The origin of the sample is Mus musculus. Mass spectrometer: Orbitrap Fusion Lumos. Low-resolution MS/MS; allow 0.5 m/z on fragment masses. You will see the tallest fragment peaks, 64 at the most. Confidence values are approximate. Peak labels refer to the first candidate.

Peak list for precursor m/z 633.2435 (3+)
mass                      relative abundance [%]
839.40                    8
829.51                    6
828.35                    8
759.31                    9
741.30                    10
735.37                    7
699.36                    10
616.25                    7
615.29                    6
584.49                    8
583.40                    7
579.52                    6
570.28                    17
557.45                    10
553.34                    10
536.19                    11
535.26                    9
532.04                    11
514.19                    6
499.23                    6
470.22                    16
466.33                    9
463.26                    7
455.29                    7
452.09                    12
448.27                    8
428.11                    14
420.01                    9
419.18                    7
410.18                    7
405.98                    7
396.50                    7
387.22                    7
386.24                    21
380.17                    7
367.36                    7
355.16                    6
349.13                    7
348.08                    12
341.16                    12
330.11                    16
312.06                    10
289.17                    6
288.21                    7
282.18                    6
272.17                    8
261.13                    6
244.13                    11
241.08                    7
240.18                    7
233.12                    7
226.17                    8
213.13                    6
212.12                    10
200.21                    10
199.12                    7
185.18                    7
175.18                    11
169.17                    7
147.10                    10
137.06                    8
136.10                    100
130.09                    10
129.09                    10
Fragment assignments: y1 +R (175.18), y4 +PGG (386.24), y5 +S[Phospho] (553.34), b2 +ME (261.13), y3-NH3 (272.17), y5-H2O (535.26), y6-H3PO4 (570.28), y7-H3PO4 (699.36), y8-H3PO4 (828.35), a2 (233.12), a3 (330.11), y5-NH3 or y10-H3PO4 2+ (536.19), y4 M+1 (387.22)
Peptide matches:
* MEPNEELEEEDS[Phospho]PGGR	99%
Modifications: phosphorylation on S12
Mass error: +0.1 ppm
Matched intensity: 21%
Cleavages seen: 4 of 15
Protein: UPF0696 protein C11orf68 homolog (Bles03, Q8VD62)
Location: 48-63
Neutral mass: 1896.709 Da
Order not shown by the fragments: M1-E2, P3-D11, P13-G15